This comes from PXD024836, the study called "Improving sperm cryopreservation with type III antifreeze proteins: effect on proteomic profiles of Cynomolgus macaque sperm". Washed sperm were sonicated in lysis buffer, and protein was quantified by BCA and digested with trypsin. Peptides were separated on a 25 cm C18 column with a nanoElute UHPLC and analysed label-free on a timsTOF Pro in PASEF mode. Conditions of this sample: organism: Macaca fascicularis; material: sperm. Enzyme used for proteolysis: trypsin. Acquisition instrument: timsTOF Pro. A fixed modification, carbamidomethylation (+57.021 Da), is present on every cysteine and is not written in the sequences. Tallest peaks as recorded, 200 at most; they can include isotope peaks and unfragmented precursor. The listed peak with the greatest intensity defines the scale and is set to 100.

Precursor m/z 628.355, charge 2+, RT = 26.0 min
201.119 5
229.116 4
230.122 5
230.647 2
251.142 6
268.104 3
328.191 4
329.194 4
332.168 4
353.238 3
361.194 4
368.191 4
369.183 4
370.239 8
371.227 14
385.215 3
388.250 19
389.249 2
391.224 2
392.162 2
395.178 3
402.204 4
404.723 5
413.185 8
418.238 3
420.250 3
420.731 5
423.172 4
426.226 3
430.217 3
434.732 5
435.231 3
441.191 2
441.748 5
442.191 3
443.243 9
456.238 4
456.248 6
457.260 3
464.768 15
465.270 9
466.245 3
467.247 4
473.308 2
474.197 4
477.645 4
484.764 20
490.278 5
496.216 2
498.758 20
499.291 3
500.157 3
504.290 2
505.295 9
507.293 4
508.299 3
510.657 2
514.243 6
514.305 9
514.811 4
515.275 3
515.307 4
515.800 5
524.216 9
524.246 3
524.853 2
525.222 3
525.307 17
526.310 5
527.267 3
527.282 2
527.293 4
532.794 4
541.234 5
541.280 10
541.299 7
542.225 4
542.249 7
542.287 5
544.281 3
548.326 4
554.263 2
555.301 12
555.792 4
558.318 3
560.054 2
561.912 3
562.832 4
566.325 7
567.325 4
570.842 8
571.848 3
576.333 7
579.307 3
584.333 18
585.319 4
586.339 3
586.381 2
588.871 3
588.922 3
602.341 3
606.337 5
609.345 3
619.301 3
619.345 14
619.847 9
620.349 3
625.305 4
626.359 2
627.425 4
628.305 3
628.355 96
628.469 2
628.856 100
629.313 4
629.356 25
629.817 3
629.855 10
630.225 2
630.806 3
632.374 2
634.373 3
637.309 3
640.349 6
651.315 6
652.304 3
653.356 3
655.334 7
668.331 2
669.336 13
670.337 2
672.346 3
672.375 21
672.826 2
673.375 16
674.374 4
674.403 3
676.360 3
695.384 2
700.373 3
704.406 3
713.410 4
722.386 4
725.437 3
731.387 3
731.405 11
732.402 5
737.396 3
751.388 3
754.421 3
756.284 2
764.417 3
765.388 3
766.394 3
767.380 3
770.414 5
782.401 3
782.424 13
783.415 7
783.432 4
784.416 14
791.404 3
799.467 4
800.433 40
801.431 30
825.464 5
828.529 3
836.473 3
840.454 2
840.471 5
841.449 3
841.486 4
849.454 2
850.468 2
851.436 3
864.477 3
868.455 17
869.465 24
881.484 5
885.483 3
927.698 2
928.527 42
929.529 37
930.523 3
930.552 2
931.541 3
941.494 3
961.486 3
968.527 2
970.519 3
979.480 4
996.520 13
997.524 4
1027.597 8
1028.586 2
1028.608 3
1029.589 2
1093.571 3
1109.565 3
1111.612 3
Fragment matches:
a2+ 201.12
b2+ 229.12
b3+ 328.19
y3-H2O+ 370.24
y3-NH3+ 371.23
y3+ 388.25
b7-NH3++ 426.23
b7++ 434.73
b7++ isotope 435.23
y7-NH3++ 456.25
y7++ 464.77
y7++ isotope 465.27
b8++ 498.76
y8++ 514.31
y8++ isotope 514.81
y4+ 525.31
y4+ isotope 526.31
int KQFH 541.28
b9++ 555.30
b5-H2O+ 566.33
b5-H2O+ isotope 567.33
y9++ 570.84
b5+ 584.33
parent-H2O++ 619.35
parent-H2O++ isotope 619.85
parent-H2O++ 2nd isotope 620.35
parent++ 628.36
parent++ isotope 628.86
parent++ 2nd isotope 629.36
parent++ 3rd isotope 629.86
y5+ 672.38
y5+ isotope 673.38
y5+ 2nd isotope 674.37
b6+ 731.41
y6-NH3+ 783.42
y6+ 800.43
y6+ isotope 801.43
b7-NH3+ 851.44
b7+ 868.46
y7+ 928.53
y7+ isotope 929.53
a8+ 968.53
b8-NH3+ 979.48
b8+ 996.52
b8+ isotope 997.52
y8+ 1027.60
y8+ isotope 1028.61
Plausible peptides: {"DLVKQFHQIK": "confident, 99%"}
Modified residues: none
Chemical formula: C58H94N16O15
Intensity explained: 55%
Cleavages seen: 9 of 9
Neutral mass: 1254.695 Da
Residues whose order the peaks leave open: none